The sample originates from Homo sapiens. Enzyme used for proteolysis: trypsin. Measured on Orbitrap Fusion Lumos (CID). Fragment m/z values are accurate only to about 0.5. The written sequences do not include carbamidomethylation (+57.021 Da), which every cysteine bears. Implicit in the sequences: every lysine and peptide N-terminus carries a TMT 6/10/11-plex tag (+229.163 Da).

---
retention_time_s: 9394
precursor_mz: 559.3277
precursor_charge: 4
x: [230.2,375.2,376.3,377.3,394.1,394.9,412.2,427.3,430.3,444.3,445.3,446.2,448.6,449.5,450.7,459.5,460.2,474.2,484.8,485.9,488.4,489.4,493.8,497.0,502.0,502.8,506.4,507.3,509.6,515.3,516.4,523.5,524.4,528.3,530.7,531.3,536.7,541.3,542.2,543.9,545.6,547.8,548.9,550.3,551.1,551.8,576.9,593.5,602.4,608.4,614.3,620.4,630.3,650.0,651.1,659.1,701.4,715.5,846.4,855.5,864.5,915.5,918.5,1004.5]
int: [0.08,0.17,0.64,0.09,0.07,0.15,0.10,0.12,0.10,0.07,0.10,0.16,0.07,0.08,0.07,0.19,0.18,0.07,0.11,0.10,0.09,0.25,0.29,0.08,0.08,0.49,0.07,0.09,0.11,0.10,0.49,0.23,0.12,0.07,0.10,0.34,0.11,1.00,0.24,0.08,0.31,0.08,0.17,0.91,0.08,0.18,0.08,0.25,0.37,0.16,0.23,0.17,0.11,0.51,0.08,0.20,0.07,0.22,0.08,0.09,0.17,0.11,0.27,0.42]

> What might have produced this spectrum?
{"TLTEDEIATILQSTLK": 0.99}

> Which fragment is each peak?
376.3 -> y(1), 650.0 -> b(10)-H2O++ or y(10)-H2O++, 516.4 -> y(7)++ or b(7)++, 602.4 -> y(9)++ or b(9)++, 918.5 -> b(6), 489.4 -> y(2), 593.5 -> b(9)-H2O++ or y(9)-H2O++, 715.5 -> b(11)++, 659.1 -> y(10)++ or b(10)++, 551.8 -> b(8)++, 864.5 -> b(14)-H2O++, 377.3 -> y(1) isotope, 444.3 -> b(2)

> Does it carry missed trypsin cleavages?
The peptide contains none.

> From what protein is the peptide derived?
Serine/threonine-protein kinase 4 (STK4, Q13043), residues 120 to 135.

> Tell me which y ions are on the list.
y1 and y2.